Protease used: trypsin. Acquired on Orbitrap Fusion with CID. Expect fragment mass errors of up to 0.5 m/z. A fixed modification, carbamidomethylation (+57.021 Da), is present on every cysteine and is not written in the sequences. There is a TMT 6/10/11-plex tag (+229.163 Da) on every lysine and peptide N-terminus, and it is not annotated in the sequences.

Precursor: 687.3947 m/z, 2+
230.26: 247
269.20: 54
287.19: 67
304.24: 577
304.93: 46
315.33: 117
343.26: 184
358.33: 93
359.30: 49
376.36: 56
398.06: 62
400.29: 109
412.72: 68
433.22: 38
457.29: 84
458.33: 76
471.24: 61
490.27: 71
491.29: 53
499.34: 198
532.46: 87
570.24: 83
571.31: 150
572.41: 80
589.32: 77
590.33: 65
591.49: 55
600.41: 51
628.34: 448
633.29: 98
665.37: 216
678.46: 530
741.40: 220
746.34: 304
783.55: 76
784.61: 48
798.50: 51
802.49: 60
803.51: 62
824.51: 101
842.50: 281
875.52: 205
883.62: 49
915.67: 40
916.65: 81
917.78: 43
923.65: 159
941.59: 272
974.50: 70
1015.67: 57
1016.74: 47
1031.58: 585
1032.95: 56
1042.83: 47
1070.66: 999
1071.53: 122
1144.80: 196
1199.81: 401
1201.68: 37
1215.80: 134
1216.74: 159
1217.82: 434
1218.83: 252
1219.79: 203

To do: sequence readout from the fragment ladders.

Precursor m/z 687.3947 at 2+ works out to 1372.775 Da neutral mass.

y ions: C-terminus first, starting mass water plus a proton (19.018):
y2 304.24: +285.22 = a gap, perhaps E + R, or V + W
y3 433.22: +128.98 = E
y4 532.46: +99.24 = V
y5 633.29: +100.83 = T
y6 746.34: +113.05 = L/I
y7 875.52: +129.18 = E
y8 974.50: +98.98 = V
y9 1031.58: +57.08 = G
Mass difference, last y ion to MH+: 342.20 = L/I with the terminal +229.16

b ions read from the N-terminal end; the starting point is a proton (1.007):
b1 343.26: +342.25 = L/I with the terminal +229.16
b2 400.29: +57.03 = G
b3 499.34: +99.05 = V
b4 628.34: +129.00 = E
b5 741.40: +113.06 = L/I
b6 842.50: +101.10 = T
b7 941.59: +99.09 = V
b8 1070.66: +129.07 = E
b9 1199.81: +129.15 = E
Subtract the last b ion from the whole peptide (MH+, less water): 155.96 = R

Result: LGVELTVEER, 1372.776 Da (calculated). The steps do not tell L from I, so the letters chosen there are not shown by the ladders.

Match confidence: high
Annotation:
* 1070.66 = b8
* 1031.58 = y9
* 304.24 = y2
* 678.46 = precursor-H2O²⁺
* 628.34 = b4
* 1199.81 = b9
* 746.34 = y6
* 842.50 = b6
* 941.59 = b7
* 741.40 = b5
* 875.52 = y7
* 499.34 = b3
* 343.26 = b1
* 923.65 = b7-H2O
* 1071.53 = b8 iso1
* 315.33 = a1
* 400.29 = b2
* 824.51 = b6-H2O
* 633.29 = y5
* 532.46 = y4
* 974.50 = y8
* 287.19 = y2-NH3
* 600.41 = a4
* 433.22 = y3